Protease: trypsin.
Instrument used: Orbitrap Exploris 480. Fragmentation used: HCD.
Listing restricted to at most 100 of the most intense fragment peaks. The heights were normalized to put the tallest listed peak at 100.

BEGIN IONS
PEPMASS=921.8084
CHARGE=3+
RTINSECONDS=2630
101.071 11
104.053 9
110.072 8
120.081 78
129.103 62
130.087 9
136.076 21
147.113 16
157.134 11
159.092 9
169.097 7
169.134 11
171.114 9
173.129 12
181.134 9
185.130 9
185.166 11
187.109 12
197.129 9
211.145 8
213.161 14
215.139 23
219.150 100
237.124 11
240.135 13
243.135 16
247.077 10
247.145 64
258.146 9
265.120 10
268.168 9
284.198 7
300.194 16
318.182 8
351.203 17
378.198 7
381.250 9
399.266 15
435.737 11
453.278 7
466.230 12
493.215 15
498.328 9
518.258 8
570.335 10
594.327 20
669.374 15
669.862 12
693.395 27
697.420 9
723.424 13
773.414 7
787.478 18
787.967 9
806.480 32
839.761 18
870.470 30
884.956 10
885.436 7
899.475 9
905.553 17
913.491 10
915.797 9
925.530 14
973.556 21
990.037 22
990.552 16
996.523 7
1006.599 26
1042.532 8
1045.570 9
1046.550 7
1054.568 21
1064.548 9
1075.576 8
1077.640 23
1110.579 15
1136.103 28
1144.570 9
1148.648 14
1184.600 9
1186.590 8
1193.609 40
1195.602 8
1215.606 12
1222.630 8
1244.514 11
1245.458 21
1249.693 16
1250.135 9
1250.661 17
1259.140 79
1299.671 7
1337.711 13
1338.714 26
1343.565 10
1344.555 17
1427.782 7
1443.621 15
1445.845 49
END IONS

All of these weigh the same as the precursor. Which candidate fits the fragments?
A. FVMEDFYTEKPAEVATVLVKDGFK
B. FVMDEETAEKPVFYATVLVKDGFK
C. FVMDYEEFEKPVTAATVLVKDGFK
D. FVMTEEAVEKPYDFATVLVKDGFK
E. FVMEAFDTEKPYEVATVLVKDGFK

Best fit: C
Count the b and y ions that match: 13 for A, 15 for B, 21 for C, 13 for D and 13 for E.

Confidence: very strong, 99%
Annotation:
104.05,imm(M)
120.08,imm(F)
129.10,y1-H2O
130.09,y1-NH3
136.08,imm(Y)
147.11,y1
169.13,PV-CO internal
185.17,VL-CO internal
197.13,PV internal
213.16,VL internal
219.15,a2
240.14,EK-H2O internal
247.08,MD internal
247.15,b2
258.15,EK internal
351.20,y3
453.28,y8^2
466.23,y4
493.22,b4
594.33,y5
693.40,y6
723.42,y14^2
787.48,y15^2
806.48,y7
839.76,y22^3
905.55,y8
915.80,p-H2O^3
925.53,y17^2
990.04,y18^2
1006.60,y9
1045.57,y19-H2O^2
1054.57,y19^2
1077.64,y10
1136.10,y20^2
1184.60,y21-H2O^2
1193.61,y21^2
1250.14,y22-H2O^2
1259.14,y22^2
1299.67,y23-H2O^2
1445.85,y14